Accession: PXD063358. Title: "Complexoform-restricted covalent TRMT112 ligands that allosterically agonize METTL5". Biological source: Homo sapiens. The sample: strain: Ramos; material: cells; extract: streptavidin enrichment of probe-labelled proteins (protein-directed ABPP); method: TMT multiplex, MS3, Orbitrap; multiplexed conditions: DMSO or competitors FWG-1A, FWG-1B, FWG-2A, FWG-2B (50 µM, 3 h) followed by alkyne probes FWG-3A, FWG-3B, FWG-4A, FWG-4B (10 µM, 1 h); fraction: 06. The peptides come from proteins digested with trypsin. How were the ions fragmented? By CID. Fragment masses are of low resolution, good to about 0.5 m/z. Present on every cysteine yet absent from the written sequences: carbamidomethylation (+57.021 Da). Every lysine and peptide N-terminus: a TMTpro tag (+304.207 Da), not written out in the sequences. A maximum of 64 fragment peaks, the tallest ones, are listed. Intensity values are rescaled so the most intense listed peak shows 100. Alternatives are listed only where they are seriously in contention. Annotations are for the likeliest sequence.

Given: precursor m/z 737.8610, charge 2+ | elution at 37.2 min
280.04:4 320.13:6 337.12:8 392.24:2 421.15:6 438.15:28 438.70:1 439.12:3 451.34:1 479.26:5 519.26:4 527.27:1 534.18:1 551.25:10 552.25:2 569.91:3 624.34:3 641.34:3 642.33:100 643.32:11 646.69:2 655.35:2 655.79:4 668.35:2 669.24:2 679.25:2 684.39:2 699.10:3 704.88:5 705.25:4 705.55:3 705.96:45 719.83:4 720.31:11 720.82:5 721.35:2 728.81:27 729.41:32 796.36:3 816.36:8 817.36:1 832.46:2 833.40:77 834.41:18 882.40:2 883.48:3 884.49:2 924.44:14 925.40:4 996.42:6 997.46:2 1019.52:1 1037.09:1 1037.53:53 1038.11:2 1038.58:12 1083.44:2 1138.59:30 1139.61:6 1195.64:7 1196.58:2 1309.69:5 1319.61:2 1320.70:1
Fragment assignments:
  280.04 y2+
  337.12 y3+
  438.15 y4+
  551.25 y5+
  833.40 y8+
  996.42 y9+
  1083.44 y10+
  392.24 b1+
  479.26 b2+
  642.33 b3+
  796.36 b5+
  924.44 b6+
  1037.53 b7+
  1138.59 b8+
  1195.64 b9+
  1309.69 b10+
  320.13 y3-NH3+
  421.15 y4-NH3+
  816.36 y8-NH3+
  624.34 b3-H2O+
  1019.52 b7-H2O+
  728.81 parent-H2O++
  552.25 y5+ M+1
  643.32 b3+ M+1
  817.36 y8-NH3+ M+1
  834.41 y8+ M+1
  925.40 b6+ M+1
  997.46 y9+ M+1
  1139.61 b8+ M+1
  1196.58 b9+ M+1
Assignment: SSYPGQITGNM(+15.99), probability 99%
PTMs: oxidation on M11
Elemental formula: C56[13C]7H100N14[15N]2O22S
Monoisotopic mass: 1473.7094 Da
Matched intensity: 72%
Bond coverage: 9 of 10
Taxon: Sus scrofa
Precursor neutral mass: 1473.707 Da
Order not fixed by the main ion series: P4-G5